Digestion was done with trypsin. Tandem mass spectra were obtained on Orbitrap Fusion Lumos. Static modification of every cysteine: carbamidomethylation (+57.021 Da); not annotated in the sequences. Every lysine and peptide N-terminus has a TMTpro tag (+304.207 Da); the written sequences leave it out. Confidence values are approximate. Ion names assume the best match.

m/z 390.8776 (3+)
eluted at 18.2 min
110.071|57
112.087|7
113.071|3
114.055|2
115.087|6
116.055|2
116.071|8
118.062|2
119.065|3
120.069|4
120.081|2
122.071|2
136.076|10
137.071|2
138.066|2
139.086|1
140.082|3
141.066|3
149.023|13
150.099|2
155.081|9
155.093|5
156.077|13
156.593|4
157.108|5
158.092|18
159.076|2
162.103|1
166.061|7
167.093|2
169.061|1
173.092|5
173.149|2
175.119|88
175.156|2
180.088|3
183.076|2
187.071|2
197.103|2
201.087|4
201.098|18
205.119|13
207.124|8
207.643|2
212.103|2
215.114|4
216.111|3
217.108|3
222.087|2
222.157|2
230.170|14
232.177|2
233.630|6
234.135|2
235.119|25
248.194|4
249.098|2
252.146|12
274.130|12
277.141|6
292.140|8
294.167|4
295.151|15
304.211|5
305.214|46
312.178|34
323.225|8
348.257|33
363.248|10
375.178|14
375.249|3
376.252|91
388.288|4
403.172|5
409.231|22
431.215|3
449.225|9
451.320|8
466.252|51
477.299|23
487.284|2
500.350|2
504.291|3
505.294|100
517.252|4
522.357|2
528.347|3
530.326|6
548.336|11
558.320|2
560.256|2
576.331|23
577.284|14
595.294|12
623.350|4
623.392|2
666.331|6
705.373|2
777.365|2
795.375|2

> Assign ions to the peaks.
175.119: y1, 312.178: y2, 156.593: y2^2, 409.231: y3, 205.119: y3^2, 466.252: y4, 233.630: y4^2, 595.294: y5, 666.331: y6, 795.375: y7, 376.252: b1, 505.294: b2, 576.331: b3, 705.373: b4, 157.108: y1-H2O, 158.092: y1-NH3, 294.167: y2-H2O, 295.151: y2-NH3, 449.225: y4-NH3, 577.284: y5-H2O, 777.365: y7-H2O, 487.284: b2-H2O, 558.320: b3-H2O, 348.257: a1, 477.299: a2, 548.336: a3, 155.081: int(GP), 159.076: int(EG-CO), 169.061: int(EG-H2O), 173.092: int(EA-CO), 183.076: int(EA-H2O), 187.071: int(EG), 201.087: int(EA), 207.124: int(PH-CO), 235.119: int(PH), 292.140: int(GPH), 110.071: H immonium, 112.087: R-NH3 immonium, 305.214: cleaved tag

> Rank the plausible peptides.
AEAEGPHR
Confidence in the match: secure